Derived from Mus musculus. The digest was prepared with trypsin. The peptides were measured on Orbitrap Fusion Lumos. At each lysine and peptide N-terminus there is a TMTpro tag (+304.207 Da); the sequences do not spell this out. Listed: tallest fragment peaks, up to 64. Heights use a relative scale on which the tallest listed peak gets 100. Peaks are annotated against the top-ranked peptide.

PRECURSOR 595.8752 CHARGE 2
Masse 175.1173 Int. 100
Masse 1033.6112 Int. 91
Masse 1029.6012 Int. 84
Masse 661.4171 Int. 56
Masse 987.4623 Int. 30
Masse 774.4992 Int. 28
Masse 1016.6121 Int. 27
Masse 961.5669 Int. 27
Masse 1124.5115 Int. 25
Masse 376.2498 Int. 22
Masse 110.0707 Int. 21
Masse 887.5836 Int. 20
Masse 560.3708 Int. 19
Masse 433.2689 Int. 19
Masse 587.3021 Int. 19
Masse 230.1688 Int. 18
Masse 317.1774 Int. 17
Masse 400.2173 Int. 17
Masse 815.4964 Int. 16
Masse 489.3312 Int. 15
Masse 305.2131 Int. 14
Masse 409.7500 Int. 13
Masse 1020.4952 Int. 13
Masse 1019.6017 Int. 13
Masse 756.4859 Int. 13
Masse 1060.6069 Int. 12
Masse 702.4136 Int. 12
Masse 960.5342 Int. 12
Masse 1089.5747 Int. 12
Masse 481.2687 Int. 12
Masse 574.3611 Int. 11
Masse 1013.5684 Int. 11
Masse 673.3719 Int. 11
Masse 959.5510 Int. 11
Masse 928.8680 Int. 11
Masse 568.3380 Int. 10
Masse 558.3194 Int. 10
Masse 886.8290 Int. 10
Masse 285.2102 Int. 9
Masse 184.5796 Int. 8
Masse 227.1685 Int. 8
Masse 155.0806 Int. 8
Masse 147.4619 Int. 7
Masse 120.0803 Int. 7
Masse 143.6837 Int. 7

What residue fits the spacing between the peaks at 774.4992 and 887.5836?
The two peaks differ by 113.0844; this matches leucine or isoleucine (L/I), residue mass 113.0841.

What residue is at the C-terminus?
The residue is arginine (R).

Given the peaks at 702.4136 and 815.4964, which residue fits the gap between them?
A residue mass of 113.0841, that of leucine or isoleucine (L/I), matches the observed gap of 113.0828.

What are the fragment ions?
175.1173 [y1], 702.4136 [y6], 815.4964 [y7], 376.2498 [b1], 489.3312 [b2], 560.3708 [b3], 661.4171 [b4], 774.4992 [b5], 887.5836 [b6], 1016.6121 [b7], 400.2173 [y3-17], 756.4859 [b5-18], 305.2131 [cleaved tag]

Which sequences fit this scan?
ALATILER (0.99)

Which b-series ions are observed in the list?
b1, b2, b3, b4, b5, b6 and b7.

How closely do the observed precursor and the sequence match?
Calculated m/z 595.8750 implies an error of +0.3 ppm.